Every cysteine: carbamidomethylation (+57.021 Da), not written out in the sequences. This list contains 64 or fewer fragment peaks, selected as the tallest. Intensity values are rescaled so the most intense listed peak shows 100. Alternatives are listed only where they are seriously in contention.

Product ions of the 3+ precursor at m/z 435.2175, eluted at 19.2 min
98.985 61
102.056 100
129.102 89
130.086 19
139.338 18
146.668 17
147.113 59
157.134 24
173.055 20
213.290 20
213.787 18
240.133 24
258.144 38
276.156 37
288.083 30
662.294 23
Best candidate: KALEEADGDVEK [0.90]
Elemental formula: C54H90N14O23 | Precursor error: +0.3 ppm | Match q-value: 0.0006 | From protein: Elongation factor Ts (tsf, A0A4Y3QPW3) | Residues: 25-36 | Precursor neutral mass: 1302.631 Da | Order taken from the database: K1-A6, D7-V10
Annotation:
ion	m/z
Imm-E	102.056
y1-H2O	129.102
y1-NH3	130.086
y1	147.113
y2-H2O	258.144
y2	276.156
int(DGD)	288.083
y6	662.294

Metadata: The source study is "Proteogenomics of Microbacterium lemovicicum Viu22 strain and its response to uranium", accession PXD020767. Sample from Microbacterium sp. LEw-1055. Sample conditions: strain: Viu22. The proteins had been digested by trypsin. Data acquired on Q Exactive HF.